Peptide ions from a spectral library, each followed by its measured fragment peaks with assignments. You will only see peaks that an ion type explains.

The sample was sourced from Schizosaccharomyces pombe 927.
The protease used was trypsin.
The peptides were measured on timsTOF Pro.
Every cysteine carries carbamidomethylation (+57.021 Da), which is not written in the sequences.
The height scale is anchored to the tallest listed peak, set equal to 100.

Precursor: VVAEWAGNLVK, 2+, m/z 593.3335
270.183|8 b3
285.158|9 internal GNL
356.193|12 internal AGNL
387.165|13 internal AEW
394.226|5 y7(2+)
456.283|6 y4-NH3
458.203|8 internal AEWA
473.308|4 y4
530.332|54 y5
543.809|4 y10(2+)
544.307|4 y10(2+) 13C
601.367|77 y6
787.442|29 y7
788.452|30 y7 13C
898.484|7 y8-H2O
916.489|44 y8
987.529|100 y9
1086.598|11 y10
Reliability: almost certain

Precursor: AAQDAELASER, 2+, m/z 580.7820
315.127|31 internal AQD
316.114|12 internal DAE
369.138|9 b4-NH3
386.170|8 b4
391.190|12 y3
429.198|11 internal DAEL
445.201|6 y4-NH3
462.230|77 y4
500.735|23 y9-H2O(2+)
501.234|29 y9-NH3(2+)
572.260|11 p-NH3(2+)
575.316|90 y5
687.327|7 y6-NH3
704.356|75 y6
775.395|100 y7
872.425|24 y8-H2O
890.419|65 y8
1001.461|12 y9-NH3
1018.473|33 y9
Reliability: almost certain

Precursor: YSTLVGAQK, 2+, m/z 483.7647
329.180|22 y3-NH3
334.146|9 b3-H2O
346.203|17 y3
350.202|15 y7-NH3(2+)
403.236|15 y4
502.297|51 y5
546.295|7 b5-H2O
615.385|7 y6
699.400|2 y7-NH3
716.435|54 y7
803.460|100 y8
Reliability: almost certain

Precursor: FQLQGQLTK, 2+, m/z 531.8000
214.152|3 internal QL-CO
242.148|7 internal QL
248.157|9 y2
259.108|5 b2-NH3
276.135|44 b2
361.242|13 y3
372.199|4 b3-NH3
389.215|3 b3
400.218|7 internal GQLT
427.229|17 internal QLQG
471.295|3 y4-H2O
489.298|6 y4
523.289|3 p-NH3(2+)
528.318|3 y5-H2O
529.299|6 y5-NH3
546.323|73 y5
556.290|6 b5-H2O
656.370|10 y6-H2O
657.358|31 y6-NH3
674.383|52 y6
685.341|4 b6-NH3
769.453|6 y7-H2O
770.430|5 y7-NH3
787.467|100 y7
897.515|6 y8-H2O
898.499|30 y8-NH3
915.526|17 y8
916.502|3 b8
Reliability: almost certain

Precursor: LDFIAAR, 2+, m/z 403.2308
235.106|7 internal DF-CO
263.101|4 internal DF
300.169|2 y3-NH3
317.190|8 y3
332.196|11 internal FIA
376.183|7 b3
413.250|3 y4-NH3
430.277|38 y4
577.347|100 y5
674.362|4 y6-H2O
692.369|72 y6
Reliability: almost certain